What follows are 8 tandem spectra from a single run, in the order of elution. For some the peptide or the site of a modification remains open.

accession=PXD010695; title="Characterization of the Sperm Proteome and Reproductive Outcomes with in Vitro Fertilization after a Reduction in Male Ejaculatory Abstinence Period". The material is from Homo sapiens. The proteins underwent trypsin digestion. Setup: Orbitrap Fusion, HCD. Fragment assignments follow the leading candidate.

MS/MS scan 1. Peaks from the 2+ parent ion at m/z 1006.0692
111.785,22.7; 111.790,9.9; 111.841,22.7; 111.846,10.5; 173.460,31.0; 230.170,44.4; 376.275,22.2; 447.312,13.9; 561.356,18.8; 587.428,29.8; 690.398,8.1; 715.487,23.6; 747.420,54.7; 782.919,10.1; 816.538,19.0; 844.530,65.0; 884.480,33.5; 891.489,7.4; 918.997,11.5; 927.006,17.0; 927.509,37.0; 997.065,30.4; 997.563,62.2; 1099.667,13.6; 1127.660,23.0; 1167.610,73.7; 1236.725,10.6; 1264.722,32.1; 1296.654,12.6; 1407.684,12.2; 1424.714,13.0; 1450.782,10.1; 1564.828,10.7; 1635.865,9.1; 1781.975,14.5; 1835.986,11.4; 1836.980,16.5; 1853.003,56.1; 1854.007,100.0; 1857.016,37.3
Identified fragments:
- 376.275: y1 +K[TMT6plex]
- 447.312: y2 +A
- 561.356: y3 +N
- 690.398: y4 +E
- 747.420: y5 +G
- 884.480: y6 +H
- 1167.610: y8 +PW
- 1296.654: y9 +E
- 1424.714: y10 +Q
- 587.428: b1 +[TMT6plex]-K[TMT6plex]
- 715.487: b2 +Q
- 844.530: b3 +E
- 1127.660: b5 +PW
- 1264.722: b6 +H
- 1450.782: b8 +GE
- 1564.828: b9 +N
- 782.919: b9²⁺
- 1635.865: b10 +A
- 1407.684: y10-NH3
- 816.538: a3
- 1099.667: a5
- 1236.725: a6
- 997.065: parent-H2O²⁺
- 997.563: parent-NH3²⁺
- 230.170: intact tag
Match: [TMT6plex]-K[TMT6plex]QEPWHGENAK[TMT6plex] (0.99)
Cleavages seen: 9 of 10 | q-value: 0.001 | Protein's organism: Homo sapiens

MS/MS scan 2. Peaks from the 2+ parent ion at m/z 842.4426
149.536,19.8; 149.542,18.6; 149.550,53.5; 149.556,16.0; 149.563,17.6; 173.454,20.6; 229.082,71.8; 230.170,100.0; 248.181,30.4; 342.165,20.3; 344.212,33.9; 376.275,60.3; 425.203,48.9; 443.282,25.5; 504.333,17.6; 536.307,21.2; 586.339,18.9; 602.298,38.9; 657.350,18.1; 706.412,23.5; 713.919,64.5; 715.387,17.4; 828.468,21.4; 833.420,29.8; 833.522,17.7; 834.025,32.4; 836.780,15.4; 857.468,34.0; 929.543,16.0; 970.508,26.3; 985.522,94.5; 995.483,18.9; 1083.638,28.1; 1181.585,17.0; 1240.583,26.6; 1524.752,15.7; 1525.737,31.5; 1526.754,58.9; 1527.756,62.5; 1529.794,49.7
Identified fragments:
- 376.275: y1 +K[TMT6plex]
- 536.307: y2 +C[Carbamidomethyl]
- 706.412: y4 +GL
- 995.483: y6 +C[Carbamidomethyl]E
- 1240.583: y9 +SSA
- 344.212: b1 +[TMT6plex]-N
- 443.282: b2 +V
- 833.420: parent-NH3²⁺
- 230.170: intact tag
Match: [TMT6plex]-NVSSAC[Carbamidomethyl]EGLC[Carbamidomethyl]K[TMT6plex] isolated at M+1 (0.90)
Cleavages seen: 6 of 10 | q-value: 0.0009 | Protein's organism: Homo sapiens

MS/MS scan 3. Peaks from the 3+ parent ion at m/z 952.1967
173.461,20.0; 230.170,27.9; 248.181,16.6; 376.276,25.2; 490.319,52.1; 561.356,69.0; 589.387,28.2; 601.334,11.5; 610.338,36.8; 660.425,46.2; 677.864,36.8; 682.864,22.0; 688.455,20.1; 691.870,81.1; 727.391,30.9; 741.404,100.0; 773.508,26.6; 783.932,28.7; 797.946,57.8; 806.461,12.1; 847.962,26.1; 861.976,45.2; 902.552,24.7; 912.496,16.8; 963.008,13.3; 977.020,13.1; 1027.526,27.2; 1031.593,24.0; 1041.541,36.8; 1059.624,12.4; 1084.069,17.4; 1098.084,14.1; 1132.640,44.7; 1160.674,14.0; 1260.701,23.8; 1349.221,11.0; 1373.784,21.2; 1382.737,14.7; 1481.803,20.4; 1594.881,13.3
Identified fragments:
- 376.276: y1 +K[TMT6plex]
- 490.319: y2 +N
- 561.356: y3 +A
- 660.425: y4 +V
- 773.508: y5 +L
- 902.552: y6 +E
- 1031.593: y7 +E
- 1260.701: y9 +QT
- 1373.784: y10 +L
- 1132.640: b7
- 610.338: b8²⁺ +S
- 1382.737: b9 +Y
- 691.870: b9²⁺
- 1481.803: b10 +V
- 741.404: b10²⁺
- 1594.881: b11 +L
- 797.946: b11²⁺
- 861.976: b12²⁺ +Q
- 912.496: b13²⁺ +T
- 977.020: b14²⁺ +E
- 1041.541: b15²⁺ +E
- 1098.084: b16²⁺ +L
- 601.334: b8-H2O²⁺
- 682.864: b9-H2O²⁺
- 230.170: intact tag
Match: [TMT6plex]-K[TMT6plex]QGGSQ[Deamidated]SSYVLQTEELVANK[TMT6plex] (0.70)

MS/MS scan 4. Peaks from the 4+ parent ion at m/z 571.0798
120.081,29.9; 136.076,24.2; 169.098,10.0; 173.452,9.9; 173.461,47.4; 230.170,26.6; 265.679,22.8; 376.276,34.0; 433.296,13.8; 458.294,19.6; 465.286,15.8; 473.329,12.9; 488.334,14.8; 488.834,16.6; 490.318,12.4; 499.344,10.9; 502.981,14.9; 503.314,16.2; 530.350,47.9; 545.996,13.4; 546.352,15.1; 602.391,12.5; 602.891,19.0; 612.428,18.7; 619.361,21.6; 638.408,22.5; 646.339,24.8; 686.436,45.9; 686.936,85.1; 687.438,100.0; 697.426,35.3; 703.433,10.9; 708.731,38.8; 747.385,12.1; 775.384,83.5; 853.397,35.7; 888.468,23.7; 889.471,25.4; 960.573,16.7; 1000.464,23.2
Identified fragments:
- 376.276: y1 +K[TMT6plex]
- 488.334: y4²⁺ +K[TMT6plex]EL
- 697.426: y8²⁺
- 465.286: y8³⁺
- 502.981: y9³⁺ +I
- 545.996: y10³⁺ +E
- 646.339: b3 +[TMT6plex]-TWE
- 775.384: b4 +E
- 888.468: b5 +I
- 747.385: a4
- 230.170: intact tag
- 488.834: y4²⁺ iso1
- 503.314: y9³⁺ iso1
- 889.471: b5 iso1
Match: [TMT6plex]-TWEEIPALDK[TMT6plex]ELK[TMT6plex] plus a sodium ion in place of a proton (+21.982 Da), site not determined (0.40)

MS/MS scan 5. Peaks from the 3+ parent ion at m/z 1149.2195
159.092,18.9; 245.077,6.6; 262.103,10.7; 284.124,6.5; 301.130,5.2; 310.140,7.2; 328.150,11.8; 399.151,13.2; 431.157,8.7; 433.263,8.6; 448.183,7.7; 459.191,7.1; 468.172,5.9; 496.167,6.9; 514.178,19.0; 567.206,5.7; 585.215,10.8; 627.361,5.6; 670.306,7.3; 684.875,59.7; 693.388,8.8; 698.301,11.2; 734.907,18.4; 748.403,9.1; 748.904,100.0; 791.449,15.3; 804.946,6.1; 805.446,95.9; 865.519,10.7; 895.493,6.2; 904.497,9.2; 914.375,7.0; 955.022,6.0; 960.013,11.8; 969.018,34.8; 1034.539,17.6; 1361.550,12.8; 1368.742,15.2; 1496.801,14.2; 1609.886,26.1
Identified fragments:
- 262.103: y2 +NE
- 448.183: y3 +W
- 1361.550: y12
- 865.519: b3 +[TMT6plex]-YK[TMT6plex]D
- 433.263: b3²⁺
- 627.361: b7²⁺
- 1368.742: b8 +D
- 684.875: b8²⁺
- 1496.801: b9 +Q
- 748.904: b9²⁺
- 1609.886: b10 +L
- 805.446: b10²⁺
- 904.497: b12²⁺ +PT
- 969.018: b13²⁺ +E
- 245.077: y2-NH3
- 431.157: y3-NH3
- 895.493: b12-H2O²⁺
- 960.013: b13-H2O²⁺
- 284.124: internal PGE
- 301.130: internal WN
- 310.140: internal PTE-H2O
- 328.150: internal PTE
- 399.151: internal PGED
- 514.178: internal PGEDD
- 585.215: internal PGEDDA
- 159.092: Imm-W
Match: [TMT6plex]-YK[TMT6plex]DSTSLDQLPTEM[Oxidation]PGEDDALSEWNE isolated at M+1 (0.85)
Cleavages seen: 10 of 25 | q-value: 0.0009 | Protein's organism: Homo sapiens

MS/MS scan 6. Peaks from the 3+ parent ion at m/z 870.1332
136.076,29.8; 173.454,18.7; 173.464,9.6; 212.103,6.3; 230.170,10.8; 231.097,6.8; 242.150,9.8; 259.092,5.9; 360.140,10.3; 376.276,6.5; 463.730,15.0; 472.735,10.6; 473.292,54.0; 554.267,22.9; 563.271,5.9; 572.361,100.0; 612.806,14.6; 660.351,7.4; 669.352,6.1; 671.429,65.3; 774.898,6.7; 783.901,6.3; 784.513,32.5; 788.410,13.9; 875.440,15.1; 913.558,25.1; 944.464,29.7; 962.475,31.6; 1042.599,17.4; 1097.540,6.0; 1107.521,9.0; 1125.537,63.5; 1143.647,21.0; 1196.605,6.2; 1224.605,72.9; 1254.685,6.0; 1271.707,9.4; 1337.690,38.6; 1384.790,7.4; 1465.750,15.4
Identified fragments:
- 376.276: y1 +K[TMT6plex]
- 473.292: y2 +N[Ammonia-loss]
- 572.361: y3 +V
- 671.429: y4 +V
- 784.513: y5 +L
- 913.558: y6 +E
- 1042.599: y7 +E
- 1143.647: y8 +T
- 1271.707: y9 +Q
- 1384.790: y10 +L
- 660.351: b5
- 788.410: b6 +Q
- 875.440: b7 +S
- 962.475: b8 +S
- 1125.537: b9 +Y
- 1224.605: b10 +V
- 1337.690: b11 +L
- 1465.750: b12 +Q
- 1254.685: y9-NH3
- 944.464: b8-H2O
- 1107.521: b9-H2O
- 1097.540: a9
- 1196.605: a10
- 231.097: internal TE
- 242.150: internal LQ
- 259.092: internal EE
- 360.140: internal TEE
- 136.076: Imm-Y
- 230.170: intact tag
Match: [TMT6plex]-TQGGSQSSYVLQTEELVVN[Ammonia-loss]K[TMT6plex] (0.75)

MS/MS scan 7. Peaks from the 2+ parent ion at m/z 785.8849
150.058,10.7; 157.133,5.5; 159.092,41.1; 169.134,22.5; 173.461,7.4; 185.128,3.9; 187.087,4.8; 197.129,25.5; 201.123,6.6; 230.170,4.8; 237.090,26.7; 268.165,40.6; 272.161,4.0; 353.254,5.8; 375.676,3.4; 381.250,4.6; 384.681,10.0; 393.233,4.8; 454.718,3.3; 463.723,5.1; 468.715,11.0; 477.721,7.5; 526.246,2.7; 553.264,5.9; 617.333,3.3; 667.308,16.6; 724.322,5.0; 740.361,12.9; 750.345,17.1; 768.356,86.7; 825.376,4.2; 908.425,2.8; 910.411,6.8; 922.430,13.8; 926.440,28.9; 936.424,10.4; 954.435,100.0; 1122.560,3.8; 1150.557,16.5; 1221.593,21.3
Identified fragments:
- 150.058: y1 +M
- 237.090: y2 +S
- 617.333: y6
- 393.233: b1 +[TMT6plex]-Y
- 553.264: b2 +C[Carbamidomethyl]
- 667.308: b3 +N
- 768.356: b4 +T
- 954.435: b5 +W
- 1150.557: b7 +PV
- 1221.593: b8 +A
- 750.345: b4-H2O
- 936.424: b5-H2O
- 740.361: a4
- 926.440: a5
- 1122.560: a7
- 157.133: internal AI-CO
- 169.134: internal PV-CO
- 185.128: internal AI
- 197.129: internal PV
- 201.123: internal IS
- 268.165: internal PVA
- 272.161: internal AIS
- 381.250: internal PVAI
- 159.092: Imm-W
- 230.170: intact tag
Match: [TMT6plex]-YC[Carbamidomethyl]NTWPVAISM (0.99)
Cleavages seen: 9 of 10 | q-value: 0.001 | Protein's organism: Homo sapiens

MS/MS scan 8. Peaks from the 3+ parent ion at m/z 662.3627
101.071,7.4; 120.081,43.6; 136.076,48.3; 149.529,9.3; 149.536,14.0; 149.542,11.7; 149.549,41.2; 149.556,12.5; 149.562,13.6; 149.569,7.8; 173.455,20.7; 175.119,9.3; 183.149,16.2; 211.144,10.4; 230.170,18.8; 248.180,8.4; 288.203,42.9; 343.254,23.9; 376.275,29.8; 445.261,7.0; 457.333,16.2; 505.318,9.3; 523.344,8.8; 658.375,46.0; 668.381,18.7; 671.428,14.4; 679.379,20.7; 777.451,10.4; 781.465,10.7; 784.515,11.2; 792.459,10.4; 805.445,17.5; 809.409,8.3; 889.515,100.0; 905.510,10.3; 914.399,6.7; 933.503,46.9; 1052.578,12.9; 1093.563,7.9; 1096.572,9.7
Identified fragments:
- 175.119: y1 +R
- 288.203: y2 +I
- 679.379: y5 +IYD
- 792.459: y6 +I
- 889.515: y7 +P
- 445.261: y7²⁺
- 1052.578: y8 +Y
- 343.254: b1 +[TMT6plex]-I
- 658.375: b3 +PW[Dioxidation]
- 805.445: b4 +F
- 933.503: b5 +Q
- 1096.572: b6 +Y
- 777.451: a4
- 905.510: a5
- 183.149: internal PI-CO
- 211.144: internal PI
- 101.071: Imm-Q
- 120.081: Imm-F
- 136.076: Imm-Y
- 230.170: intact tag
Match: [TMT6plex]-IPW[Dioxidation]FQYPIIYDIR (0.90)
Cleavages seen: 9 of 12 | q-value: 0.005 | Protein's organism: Homo sapiens